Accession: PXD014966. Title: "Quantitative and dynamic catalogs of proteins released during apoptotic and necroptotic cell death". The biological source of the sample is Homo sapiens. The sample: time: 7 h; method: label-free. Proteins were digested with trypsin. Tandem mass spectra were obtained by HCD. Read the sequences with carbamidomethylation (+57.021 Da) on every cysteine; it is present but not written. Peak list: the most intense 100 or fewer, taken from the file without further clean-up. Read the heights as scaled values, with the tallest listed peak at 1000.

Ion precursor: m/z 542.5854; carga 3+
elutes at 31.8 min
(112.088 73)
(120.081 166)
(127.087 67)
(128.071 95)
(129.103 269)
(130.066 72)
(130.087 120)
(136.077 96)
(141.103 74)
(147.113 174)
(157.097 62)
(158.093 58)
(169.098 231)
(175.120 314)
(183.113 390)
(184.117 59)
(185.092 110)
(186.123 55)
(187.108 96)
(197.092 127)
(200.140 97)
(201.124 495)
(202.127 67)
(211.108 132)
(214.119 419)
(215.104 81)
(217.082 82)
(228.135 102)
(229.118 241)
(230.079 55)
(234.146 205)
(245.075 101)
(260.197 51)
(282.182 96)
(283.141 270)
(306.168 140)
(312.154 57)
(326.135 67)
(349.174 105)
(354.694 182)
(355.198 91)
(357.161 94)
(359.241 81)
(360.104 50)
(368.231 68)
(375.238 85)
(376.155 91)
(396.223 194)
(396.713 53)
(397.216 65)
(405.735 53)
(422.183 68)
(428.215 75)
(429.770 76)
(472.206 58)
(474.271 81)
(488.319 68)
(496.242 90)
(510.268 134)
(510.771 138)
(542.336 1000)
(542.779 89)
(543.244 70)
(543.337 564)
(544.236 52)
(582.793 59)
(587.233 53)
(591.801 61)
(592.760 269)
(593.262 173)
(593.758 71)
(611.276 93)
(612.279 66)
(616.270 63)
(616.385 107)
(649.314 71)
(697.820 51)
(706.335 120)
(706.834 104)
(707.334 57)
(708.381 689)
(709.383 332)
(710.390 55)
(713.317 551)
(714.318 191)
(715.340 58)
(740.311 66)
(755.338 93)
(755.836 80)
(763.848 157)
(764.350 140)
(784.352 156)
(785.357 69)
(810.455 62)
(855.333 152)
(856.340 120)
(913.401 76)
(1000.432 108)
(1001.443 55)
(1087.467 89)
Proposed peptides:
  VNIDPSSEAPGHSCR (99%)
Error: +4.9 ppm
Bond coverage: 11 of 14
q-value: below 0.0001
Organism: Homo sapiens
Residues whose order the peaks leave open: I3-D4, G11-H12, S13-C14
Peak labels: 112.088 (imm. R-NH3); 158.093 (y1-NH3); 175.120 (y1); 186.123 (a2); 197.092 (b2-NH3); 214.119 (b2); 357.161 (y6^2); 422.183 (y3); 472.206 (int. PSSEA); 544.236 (y10^2); 592.760 (y11^2); 593.262 (y11^2 M+1); 616.270 (y5); 697.820 (y13-H2O^2); 713.317 (y6); 714.318 (y6 M+1); 755.338 (y14-NH3^2); 755.836 (y14-NH3^2 M+1); 763.848 (y14^2); 764.350 (y14^2 M+1); 784.352 (y7); 785.357 (y7 M+1); 913.401 (y8); 1000.432 (y9); 1001.443 (y9 M+1); 1087.467 (y10)
Probable co-eluting peptide: DLM[+15.9949]PHDLAR, charge 2, m/z 542.27; its peaks: 229.118 (b2); 359.241 (y3); 376.155 (b3); 474.271 (y4); 708.381 (y6)